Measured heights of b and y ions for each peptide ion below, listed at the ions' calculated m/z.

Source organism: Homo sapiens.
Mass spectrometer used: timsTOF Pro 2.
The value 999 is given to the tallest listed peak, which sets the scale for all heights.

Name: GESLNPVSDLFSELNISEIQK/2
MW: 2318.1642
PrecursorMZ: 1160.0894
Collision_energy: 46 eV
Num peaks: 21
274.103 999 b3
387.187 668 b4
388.255 655 y3
501.230 469 b5
517.298 448 y4
604.330 675 y5
697.352 917 b7
784.384 358 b8
831.457 772 y7
899.411 655 b9
944.541 737 y8
1012.495 372 b10
1073.584 462 y9
1159.563 317 b11
1160.616 558 y10
1246.595 324 b12
1307.684 737 y11
1375.638 282 b13
1420.768 572 y12
1488.722 276 b14
1535.795 145 y13

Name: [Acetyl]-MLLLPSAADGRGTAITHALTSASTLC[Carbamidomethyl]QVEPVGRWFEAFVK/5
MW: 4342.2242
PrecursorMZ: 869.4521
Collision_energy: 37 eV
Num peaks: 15
287.142 843 b2
400.226 707 b3
513.311 632 b4
593.329 530 y5
732.885 686 y12++
782.420 951 y13++
846.449 564 y14++
926.464 788 y15++
926.477 679 y7
966.522 985 b19++
983.006 999 y16++
1060.562 557 b21++
1077.046 666 y18++
1190.120 972 b24++
1206.604 88 y21++

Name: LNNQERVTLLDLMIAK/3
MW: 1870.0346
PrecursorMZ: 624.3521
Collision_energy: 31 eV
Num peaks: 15
378.193 920 b6++
402.238 676 y7++
470.236 847 b4
478.251 767 b8++
534.793 457 b9++
575.359 700 y5
690.385 999 y6
765.440 493 y13++
803.470 353 y7
822.461 962 y14++
854.448 67 b7
879.483 560 y15++
916.554 238 y8
955.496 305 b8
1068.580 396 b9

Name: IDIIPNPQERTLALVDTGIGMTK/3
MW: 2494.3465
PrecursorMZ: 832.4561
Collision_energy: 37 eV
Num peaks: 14
342.202 999 b3
455.286 340 b4
666.382 108 b6
695.888 406 b12++
822.403 663 y8
891.493 211 b8
915.493 618 y17++
972.515 564 y18++
1020.536 299 b9
1021.041 999 y19++
1077.583 556 y20++
1105.592 373 y11
1134.125 381 y21++
1191.639 261 y22++

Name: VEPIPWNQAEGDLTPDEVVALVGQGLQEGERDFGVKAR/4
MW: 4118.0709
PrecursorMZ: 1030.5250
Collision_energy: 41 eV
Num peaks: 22
229.118 565 b2
326.171 583 b3
439.255 832 b4
530.341 335 y5
781.408 459 y14++
792.436 292 y7
845.437 472 y15++
873.948 999 y16++
923.482 726 y17++
964.489 341 b8
980.024 956 y18++
1015.543 919 y19++
1035.526 385 b9
1065.077 304 y20++
1114.611 509 y21++
1164.568 397 b10
1221.590 484 b11
1285.172 589 y24++
1335.696 465 y25++
1336.617 199 b12
1449.701 211 b13
1647.801 589 b15

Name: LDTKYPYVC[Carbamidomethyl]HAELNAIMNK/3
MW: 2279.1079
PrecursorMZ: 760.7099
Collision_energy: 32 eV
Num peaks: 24
261.156 455 y2
330.166 503 b3
392.196 599 y3
458.261 999 b4
505.280 179 y4
570.795 668 y10++
621.324 572 b5
650.810 400 y11++
690.360 255 y6
700.345 531 y12++
781.876 648 y13++
803.444 772 y7
830.403 655 y14++
852.906 751 b14++
888.425 682 b15++
911.934 820 y15++
932.487 372 y8
944.967 682 b16++
975.982 393 y16++
980.509 331 b8
1003.524 441 y9
1026.506 930 y17++
1084.019 358 y18++
1140.539 503 b9

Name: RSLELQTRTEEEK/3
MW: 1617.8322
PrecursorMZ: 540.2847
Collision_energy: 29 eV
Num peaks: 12
276.155 351 y2
300.179 487 b5++
357.224 285 b3
405.198 186 y3
486.267 334 b4
492.783 400 b8++
599.351 219 b5
607.828 920 b10++
635.288 227 y5
672.349 999 b11++
731.873 462 y12++
736.871 301 b12++

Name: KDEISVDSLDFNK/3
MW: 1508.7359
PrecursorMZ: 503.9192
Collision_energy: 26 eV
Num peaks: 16
244.129 656 b2
261.156 999 y2
373.172 405 b3
408.224 595 y3
486.256 674 b4
523.251 852 y4
573.288 650 b5
636.335 588 y5
672.356 521 b6
723.367 319 y6
787.383 809 b7
838.394 962 y7
874.415 839 b8
937.463 264 y8
1024.495 337 y9
1249.595 392 b11

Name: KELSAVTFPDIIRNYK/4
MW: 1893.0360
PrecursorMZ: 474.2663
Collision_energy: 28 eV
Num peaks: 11
424.219 143 y3
461.261 504 y7++
509.788 999 y8++
529.298 225 b5
580.320 249 y4
583.322 365 y9++
628.366 518 b6
693.404 174 y5
806.488 365 y6
921.515 423 y7
1018.568 297 y8